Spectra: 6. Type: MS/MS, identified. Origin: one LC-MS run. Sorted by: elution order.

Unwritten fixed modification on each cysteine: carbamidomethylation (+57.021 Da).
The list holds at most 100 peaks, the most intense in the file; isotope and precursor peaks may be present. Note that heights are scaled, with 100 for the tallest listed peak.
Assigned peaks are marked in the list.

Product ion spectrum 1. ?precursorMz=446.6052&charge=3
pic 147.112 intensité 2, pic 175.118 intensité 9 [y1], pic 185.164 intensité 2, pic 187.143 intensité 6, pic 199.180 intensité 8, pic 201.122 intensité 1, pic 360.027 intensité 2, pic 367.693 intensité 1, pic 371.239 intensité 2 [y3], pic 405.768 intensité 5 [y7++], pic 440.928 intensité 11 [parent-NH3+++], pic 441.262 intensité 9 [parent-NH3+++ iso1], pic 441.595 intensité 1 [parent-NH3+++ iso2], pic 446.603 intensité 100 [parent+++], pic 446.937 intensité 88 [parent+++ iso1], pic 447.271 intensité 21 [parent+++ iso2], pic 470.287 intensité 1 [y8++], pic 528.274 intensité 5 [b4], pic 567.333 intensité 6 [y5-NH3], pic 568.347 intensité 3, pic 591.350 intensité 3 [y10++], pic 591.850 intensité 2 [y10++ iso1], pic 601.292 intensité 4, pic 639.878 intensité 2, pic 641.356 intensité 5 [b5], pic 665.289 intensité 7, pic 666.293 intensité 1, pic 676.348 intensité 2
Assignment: RLEELLGRPVR
Conf.: 0.95
Also possible: nothing close
Molecular formula: C58H104N20O16
Error: -0.1 ppm
Measured neutral mass: 1336.794 Da

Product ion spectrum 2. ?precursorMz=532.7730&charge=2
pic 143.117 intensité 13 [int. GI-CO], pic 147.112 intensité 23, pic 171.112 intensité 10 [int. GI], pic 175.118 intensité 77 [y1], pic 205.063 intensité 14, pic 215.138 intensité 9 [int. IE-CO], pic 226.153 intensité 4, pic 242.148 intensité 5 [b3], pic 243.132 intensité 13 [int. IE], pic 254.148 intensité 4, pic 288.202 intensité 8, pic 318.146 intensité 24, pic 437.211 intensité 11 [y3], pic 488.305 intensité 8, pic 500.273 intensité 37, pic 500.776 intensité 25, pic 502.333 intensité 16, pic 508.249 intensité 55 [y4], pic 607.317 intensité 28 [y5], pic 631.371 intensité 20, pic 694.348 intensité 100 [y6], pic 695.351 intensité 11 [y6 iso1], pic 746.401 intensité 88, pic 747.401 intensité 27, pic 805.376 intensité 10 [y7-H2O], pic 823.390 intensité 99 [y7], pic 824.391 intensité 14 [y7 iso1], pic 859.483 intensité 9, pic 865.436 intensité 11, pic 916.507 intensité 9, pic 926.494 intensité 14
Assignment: AGIESVAFDR
Conf.: 0.98
Also possible: nothing close
Molecular formula: C46H73N13O16
Error: +1.5 ppm
Measured neutral mass: 1063.531 Da

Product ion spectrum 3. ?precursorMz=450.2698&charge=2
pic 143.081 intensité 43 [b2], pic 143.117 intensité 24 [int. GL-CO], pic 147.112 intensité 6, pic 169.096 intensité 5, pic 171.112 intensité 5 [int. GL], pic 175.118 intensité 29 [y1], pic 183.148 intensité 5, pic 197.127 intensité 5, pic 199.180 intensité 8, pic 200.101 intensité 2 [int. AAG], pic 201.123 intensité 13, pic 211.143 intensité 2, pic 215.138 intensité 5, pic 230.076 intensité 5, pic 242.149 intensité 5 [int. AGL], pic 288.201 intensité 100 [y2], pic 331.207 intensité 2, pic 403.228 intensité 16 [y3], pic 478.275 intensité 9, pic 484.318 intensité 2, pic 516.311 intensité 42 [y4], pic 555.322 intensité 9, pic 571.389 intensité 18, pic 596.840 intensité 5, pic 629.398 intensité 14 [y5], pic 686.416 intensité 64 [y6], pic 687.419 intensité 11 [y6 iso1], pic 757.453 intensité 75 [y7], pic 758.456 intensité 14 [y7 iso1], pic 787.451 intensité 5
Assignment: AAAGLLDLR
Conf.: 0.99
Also possible: nothing close
Molecular formula: C39H70N12O12
Error: +1.6 ppm
Measured neutral mass: 898.525 Da

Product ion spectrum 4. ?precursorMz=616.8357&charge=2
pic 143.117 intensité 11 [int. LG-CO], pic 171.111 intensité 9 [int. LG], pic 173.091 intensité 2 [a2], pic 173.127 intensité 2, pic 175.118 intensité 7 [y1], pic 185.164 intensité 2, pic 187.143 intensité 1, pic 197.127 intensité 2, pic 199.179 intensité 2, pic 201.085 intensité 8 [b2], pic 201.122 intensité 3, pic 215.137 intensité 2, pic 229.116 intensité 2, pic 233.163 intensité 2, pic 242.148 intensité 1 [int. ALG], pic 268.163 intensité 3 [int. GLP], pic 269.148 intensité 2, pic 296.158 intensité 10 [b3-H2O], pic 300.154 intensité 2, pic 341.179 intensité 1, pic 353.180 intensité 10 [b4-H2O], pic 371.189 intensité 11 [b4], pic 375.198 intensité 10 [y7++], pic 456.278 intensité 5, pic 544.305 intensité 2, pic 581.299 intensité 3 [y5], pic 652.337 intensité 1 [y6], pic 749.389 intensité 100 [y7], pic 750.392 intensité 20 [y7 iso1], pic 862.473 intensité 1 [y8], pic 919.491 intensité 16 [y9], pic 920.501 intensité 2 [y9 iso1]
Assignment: EALGLPASTAFR
Conf.: 0.95
Also possible: nothing close
Molecular formula: C55H89N15O17
Error: +0.6 ppm
Measured neutral mass: 1231.657 Da

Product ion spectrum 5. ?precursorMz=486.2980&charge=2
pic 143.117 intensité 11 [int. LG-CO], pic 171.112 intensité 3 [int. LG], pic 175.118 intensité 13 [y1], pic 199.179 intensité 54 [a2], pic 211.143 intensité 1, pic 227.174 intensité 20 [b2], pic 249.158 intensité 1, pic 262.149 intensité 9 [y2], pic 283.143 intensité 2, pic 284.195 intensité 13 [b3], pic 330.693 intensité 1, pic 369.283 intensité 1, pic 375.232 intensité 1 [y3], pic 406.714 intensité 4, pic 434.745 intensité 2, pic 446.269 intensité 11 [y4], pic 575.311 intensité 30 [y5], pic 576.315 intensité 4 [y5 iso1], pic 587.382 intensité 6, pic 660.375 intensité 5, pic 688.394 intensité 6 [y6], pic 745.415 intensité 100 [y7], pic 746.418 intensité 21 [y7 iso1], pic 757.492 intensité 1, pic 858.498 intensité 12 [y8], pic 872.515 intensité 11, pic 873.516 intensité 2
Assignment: LLGIEALSR
Conf.: 0.99
Also possible: nothing close
Molecular formula: C43H78N12O13
Error: +0.3 ppm
Measured neutral mass: 970.581 Da

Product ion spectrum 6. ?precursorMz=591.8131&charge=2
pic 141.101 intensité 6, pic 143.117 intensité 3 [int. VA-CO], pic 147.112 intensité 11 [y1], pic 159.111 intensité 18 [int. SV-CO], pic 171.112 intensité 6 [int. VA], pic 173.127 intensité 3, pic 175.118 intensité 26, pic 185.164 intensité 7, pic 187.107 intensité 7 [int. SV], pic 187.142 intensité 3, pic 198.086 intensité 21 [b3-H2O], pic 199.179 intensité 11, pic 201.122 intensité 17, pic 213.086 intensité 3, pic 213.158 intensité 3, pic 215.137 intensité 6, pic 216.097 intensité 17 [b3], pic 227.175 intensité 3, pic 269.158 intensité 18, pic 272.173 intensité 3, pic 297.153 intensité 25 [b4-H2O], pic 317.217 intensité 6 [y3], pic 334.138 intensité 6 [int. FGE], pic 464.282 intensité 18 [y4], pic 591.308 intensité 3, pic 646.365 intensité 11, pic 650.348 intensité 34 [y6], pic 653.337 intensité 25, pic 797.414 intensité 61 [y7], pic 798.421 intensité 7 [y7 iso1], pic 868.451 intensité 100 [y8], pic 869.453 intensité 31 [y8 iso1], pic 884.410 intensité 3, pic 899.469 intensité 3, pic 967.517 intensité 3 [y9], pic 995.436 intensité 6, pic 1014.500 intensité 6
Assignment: GASVAFGEFGLK
Conf.: 0.99
Also possible: nothing close
Molecular formula: C55H83N13O16
Error: +3.0 ppm
Measured neutral mass: 1181.612 Da

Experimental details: Peptides were produced with trypsin as the protease. What were the spectra measured on? Q Exactive HF.